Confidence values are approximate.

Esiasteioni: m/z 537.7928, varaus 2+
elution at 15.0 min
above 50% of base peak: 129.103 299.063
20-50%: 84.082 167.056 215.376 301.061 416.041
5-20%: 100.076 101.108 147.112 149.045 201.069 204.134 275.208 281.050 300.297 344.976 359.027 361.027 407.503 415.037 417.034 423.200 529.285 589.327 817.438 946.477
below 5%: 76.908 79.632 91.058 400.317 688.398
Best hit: KEEVKQEGK
How sure: 0.90
Runners-up: none
Modifications: none
Formula: C45H79N13O17
Explained intensity: 41%
Bonds covered: 6 of 8
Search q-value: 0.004
Protein match: Plasmodium RESA N-terminal domain-containing protein (PF3D7_0402000, Q8I206)
Protein's organism: Plasmodium falciparum
Observed mass: 1073.571 Da
Annotation: 84.082 [Imm-K-NH3], 101.108 [a1], 129.103 [y1-H2O], 147.112 [y1], 204.134 [y2], 529.285 [precursor-NH3²⁺], 589.327 [y5], 688.398 [y6], 817.438 [y7], 946.477 [y8]

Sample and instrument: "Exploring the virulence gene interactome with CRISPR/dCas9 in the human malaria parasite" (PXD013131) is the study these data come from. Species: Plasmodium falciparum 3D7. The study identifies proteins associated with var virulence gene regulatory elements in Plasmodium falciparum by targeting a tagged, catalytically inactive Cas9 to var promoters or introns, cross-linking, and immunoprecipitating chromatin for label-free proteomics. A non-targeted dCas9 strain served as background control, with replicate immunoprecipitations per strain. Sample details: strain: 3D7. enzyme=trypsin. Recorded with HCD fragmentation (instrument: Q Exactive HF-X).